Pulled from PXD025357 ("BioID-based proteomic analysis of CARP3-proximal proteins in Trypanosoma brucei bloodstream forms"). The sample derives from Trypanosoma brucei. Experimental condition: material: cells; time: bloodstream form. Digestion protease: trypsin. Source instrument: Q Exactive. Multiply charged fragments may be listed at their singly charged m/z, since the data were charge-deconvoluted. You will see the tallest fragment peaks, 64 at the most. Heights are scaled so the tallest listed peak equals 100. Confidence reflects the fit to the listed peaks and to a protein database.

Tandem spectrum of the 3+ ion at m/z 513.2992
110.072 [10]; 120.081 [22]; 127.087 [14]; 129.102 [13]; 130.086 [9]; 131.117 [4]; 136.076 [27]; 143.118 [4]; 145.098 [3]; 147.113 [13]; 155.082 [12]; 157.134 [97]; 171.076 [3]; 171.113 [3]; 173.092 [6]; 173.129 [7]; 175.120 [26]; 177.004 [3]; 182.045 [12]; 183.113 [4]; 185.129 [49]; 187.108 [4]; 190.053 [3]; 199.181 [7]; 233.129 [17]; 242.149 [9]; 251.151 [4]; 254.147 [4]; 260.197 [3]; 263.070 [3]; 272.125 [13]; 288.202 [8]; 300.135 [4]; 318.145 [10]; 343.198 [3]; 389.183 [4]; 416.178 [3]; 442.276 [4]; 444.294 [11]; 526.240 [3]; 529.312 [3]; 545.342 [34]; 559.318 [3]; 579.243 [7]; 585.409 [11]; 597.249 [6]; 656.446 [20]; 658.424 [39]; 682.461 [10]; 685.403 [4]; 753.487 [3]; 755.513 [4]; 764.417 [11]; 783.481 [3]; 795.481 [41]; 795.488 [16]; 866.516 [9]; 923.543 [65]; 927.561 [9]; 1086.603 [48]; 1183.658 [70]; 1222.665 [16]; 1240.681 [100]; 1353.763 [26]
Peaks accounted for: 1240.681: y12; 157.134: a2; 1183.658: y11; 923.543: y9; 185.129: b2; 1086.603: y10; 795.481: y7; 658.424: y6; 545.342: y5; 136.076: imm. Y; 1353.763: y13; 175.120: y1; 1222.665: y12-H2O; 127.087: int(GP-CO); 155.082: int(GP); 444.294: y4; 110.072: imm. H; 318.145: int(GPY); 866.516: y8; 288.202: y2; 389.183: int(PYGA); 251.151: int(HL); 143.118: int(LG-CO); 526.240: int(PYGAH); 171.113: int(LG)
What it could be:
  ALLGPYGAHLTGVLR [99%]
Mods: none; Chemical formula: C71H116N20O18; Theoretical neutral mass: 1536.8776 Da; Matched intensity: 72%; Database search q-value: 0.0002; Protein match: Amino acid transporter 8, putative (Tb04.3M17.50, Q584L9); Residues: 133-147; Organism: Trypanosoma brucei; Order not fixed by the main ion series: A1-L2, G12-V13